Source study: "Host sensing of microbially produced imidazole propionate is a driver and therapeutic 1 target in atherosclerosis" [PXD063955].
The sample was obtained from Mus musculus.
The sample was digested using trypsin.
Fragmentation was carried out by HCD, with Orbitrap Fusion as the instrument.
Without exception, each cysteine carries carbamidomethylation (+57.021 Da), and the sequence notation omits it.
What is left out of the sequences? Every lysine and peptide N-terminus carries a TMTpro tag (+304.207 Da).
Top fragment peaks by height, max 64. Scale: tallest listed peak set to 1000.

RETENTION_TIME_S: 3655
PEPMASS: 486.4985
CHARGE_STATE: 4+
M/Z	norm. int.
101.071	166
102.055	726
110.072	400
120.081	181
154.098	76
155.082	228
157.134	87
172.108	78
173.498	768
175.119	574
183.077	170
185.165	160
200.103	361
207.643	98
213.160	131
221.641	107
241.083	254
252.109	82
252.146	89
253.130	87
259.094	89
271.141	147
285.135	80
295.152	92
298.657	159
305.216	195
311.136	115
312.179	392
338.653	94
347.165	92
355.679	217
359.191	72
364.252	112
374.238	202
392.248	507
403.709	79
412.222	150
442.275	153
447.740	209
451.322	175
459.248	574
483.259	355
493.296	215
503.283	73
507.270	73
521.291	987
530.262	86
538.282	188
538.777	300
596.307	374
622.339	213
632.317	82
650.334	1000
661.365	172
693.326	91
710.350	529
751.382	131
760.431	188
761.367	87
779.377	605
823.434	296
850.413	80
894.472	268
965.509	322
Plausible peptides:
1. SEEEAQAALNHFHR (0.99)
Modifications: only the fixed ones | Monoisotopic mass: 1941.9618 Da | Backbone bonds with an ion: 13 of 13 | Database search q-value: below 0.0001 | Precursor neutral mass: 1941.965 Da
Peak identities: 101.071 Q immonium | 102.055 E immonium | 110.072 H immonium | 120.081 F immonium | 172.108 AQ-28 internal | 175.119 y1 | 200.103 AQ internal | 241.083 EE-18 internal | 252.109 NH internal | 259.094 EE internal | 271.141 AQA internal | 285.135 HF internal | 295.152 y2-17 | 298.657 y4^2 | 305.216 tag ion | 312.179 y2 | 347.165 y5-17^2 | 355.679 y5^2 | 364.252 a1 | 392.248 b1 | 403.709 y6-17^2 | 412.222 y6^2 | 447.740 y7^2 | 459.248 y3 | 483.259 y8^2 | 493.296 a2 | 503.283 b2-18 | 521.291 b2 | 538.777 y9-17^2 | 596.307 y4 | 622.339 a3 | 632.317 b3-18 | 650.334 b3 | 693.326 y5-17 | 710.350 y5 | 751.382 a4 | 761.367 b4-18 | 779.377 b4 | 823.434 y6 | 850.413 b5 | 894.472 y7 | 965.509 y8